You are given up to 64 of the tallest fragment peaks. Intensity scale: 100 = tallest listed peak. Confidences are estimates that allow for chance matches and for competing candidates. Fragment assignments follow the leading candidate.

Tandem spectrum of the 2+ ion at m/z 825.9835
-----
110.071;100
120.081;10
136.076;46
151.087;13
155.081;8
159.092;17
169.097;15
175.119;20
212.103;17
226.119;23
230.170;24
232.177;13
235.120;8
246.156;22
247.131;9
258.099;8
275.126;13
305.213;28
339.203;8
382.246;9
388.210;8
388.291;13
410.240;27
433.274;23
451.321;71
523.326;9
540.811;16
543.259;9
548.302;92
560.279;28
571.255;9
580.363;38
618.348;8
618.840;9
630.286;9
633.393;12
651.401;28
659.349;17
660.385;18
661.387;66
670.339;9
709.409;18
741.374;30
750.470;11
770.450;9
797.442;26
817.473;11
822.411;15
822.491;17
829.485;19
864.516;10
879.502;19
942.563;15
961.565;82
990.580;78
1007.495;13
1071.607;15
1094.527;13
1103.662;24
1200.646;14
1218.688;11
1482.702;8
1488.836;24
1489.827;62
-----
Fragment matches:
305.213: tag ion
433.274: b1
451.321: y1
548.302: b2
580.363: y2
633.393: a3
661.387: b3
709.409: y3
817.473: prec-NH3(2+)
822.491: y4
829.485: b5
942.563: b6
990.580: y6
1071.607: b7
1103.662: y7
1200.646: b8
1218.688: y8
Putative IDs:
- [TMTpro]-QDLPALEEK[TMTpro], probability 0.99
Elemental formula: C61[13C]14H125N13[15N]4O23; Precursor mass error: +2.4 ppm; Backbone bonds with an ion: 7 of 8; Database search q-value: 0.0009; From protein: Heat shock 70 kDa protein 4 (Hspa4, Q61316); Protein positions: 186-194; Observed mass: 1649.952 Da; Residues the ladder does not order: P4-A5

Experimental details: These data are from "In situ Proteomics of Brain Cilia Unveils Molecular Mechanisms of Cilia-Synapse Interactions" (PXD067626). The sample was obtained from Mus musculus. Conditions of this sample: extract: streptavidin-enriched biotinylated proteins; fraction: fraction 3. Proteolytic enzyme: trypsin. Fragmentation = HCD.